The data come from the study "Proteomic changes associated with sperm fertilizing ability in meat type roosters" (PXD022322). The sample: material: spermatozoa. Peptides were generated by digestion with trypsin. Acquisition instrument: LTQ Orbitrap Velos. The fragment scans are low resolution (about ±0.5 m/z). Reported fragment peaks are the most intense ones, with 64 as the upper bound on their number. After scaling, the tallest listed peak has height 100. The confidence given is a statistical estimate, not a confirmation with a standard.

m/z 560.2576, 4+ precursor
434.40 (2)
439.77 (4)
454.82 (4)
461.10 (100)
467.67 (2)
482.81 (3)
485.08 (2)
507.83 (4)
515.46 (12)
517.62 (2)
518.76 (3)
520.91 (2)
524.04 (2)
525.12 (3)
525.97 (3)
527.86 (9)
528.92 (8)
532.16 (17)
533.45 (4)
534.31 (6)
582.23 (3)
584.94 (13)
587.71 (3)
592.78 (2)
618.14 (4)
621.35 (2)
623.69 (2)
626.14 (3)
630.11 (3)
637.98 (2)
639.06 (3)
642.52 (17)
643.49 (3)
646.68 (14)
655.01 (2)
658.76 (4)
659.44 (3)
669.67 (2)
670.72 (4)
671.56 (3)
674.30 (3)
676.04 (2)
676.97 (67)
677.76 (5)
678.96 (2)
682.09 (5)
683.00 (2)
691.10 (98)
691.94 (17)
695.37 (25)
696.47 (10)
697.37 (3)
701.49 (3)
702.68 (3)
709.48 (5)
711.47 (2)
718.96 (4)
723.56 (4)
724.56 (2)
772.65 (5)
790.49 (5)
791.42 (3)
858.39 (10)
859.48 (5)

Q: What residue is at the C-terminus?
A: Residue: lysine (K).

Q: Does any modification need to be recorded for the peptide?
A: Yep: oxidation on M17.

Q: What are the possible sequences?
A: LPPEEEYPDLSTHNNHM[Oxidation]AK (confidence 0.98)

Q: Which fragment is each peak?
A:
y12+++ 461.10
y13+++ 515.46
y10++ 584.94
y11++ 642.52
y17+++ 676.97
y12++ 691.10
b6 695.37
b6 isotope 696.47
b7 858.39
b7 isotope 859.48

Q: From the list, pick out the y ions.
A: y10, y11, y12, y13 and y17.

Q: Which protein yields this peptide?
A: Isoform Ba-CK of Creatine kinase B-type (CKB, P05122-2), residues 9 to 27; the same sequence is also encoded elsewhere (other genes: 1).

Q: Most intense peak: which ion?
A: Ion y12+++ is the peak at m/z 461.10: the last 12 residues (PDLSTHNNHMAK), charge 3+.

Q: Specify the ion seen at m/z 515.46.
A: m/z 515.46 is y13+++: the last 13 residues (YPDLSTHNNHMAK), charge 3+.